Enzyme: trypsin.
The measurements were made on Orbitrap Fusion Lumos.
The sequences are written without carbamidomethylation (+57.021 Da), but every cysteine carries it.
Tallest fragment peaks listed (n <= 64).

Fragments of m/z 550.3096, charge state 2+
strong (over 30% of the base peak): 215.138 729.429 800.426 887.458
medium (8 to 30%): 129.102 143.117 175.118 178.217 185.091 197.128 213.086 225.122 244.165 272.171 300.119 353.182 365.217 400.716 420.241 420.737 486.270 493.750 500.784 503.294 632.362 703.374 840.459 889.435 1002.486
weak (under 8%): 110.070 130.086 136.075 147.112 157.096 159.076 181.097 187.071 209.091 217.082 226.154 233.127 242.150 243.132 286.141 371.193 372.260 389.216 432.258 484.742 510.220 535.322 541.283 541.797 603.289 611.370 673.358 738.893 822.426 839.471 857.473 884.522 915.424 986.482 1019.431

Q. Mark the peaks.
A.
y1-H2O: 129.102
y1-NH3: 130.086
imm Y: 136.075
y1: 147.112
a2: 215.138
b2-H2O: 225.122
y2-H2O: 226.154
b2: 243.132
y2: 244.165
b3-H2O: 353.182
y6++: 365.217
b3: 371.193
y3: 372.260
int PYK: 389.216
y7-NH3++: 420.737
int PPYK: 486.270
y4: 535.322
precursor-NH3++: 541.797
y6: 729.429
y7-NH3: 840.459
y7: 857.473

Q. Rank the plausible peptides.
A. EIQPPYKPK (prob. 99%)

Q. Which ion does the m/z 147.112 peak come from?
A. The annotation at m/z 147.112 is y1, which stands for the last residue (K), charge 1+.